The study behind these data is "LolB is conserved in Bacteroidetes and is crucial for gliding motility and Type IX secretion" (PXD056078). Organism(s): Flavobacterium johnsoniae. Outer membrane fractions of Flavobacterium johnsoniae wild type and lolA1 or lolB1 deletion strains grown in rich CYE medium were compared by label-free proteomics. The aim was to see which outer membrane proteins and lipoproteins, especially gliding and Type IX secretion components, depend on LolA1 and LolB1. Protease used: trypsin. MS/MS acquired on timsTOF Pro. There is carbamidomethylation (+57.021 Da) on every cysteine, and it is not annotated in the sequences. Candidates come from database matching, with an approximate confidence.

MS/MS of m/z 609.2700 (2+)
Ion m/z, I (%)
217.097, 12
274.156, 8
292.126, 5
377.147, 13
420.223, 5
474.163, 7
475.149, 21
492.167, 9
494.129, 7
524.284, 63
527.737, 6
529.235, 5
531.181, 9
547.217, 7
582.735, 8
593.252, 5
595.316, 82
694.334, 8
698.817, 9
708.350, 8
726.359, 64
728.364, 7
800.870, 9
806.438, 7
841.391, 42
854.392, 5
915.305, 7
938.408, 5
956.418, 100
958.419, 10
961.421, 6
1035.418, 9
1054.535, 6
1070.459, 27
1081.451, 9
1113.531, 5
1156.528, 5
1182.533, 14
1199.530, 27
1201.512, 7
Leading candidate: FNDN[Deamidated]MASYVR
Probability: 99%
Alternatives: n/a
Monoisotopic mass: 1216.5183 Da
Precursor mass error: +5.9 ppm
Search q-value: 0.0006
Source protein: Outer membrane receptor proteins, mostly Fe transport (SAMN05444388_101690, A0A1M5H4G5)
Taxon: Flavobacterium johnsoniae
Measured neutral mass: 1216.525 Da
Residues whose order the peaks leave open: S7-R10
Peak assignments: y8 956.418 | y5 595.316 | y6 726.359 | y4 524.284 | y7 841.391 | y9 1070.459 | b4-17 475.149 | b3 377.147 | b4 492.167 | y6-18 708.350 | b4-18 474.163 | y3-17 420.223 | y8-18 938.408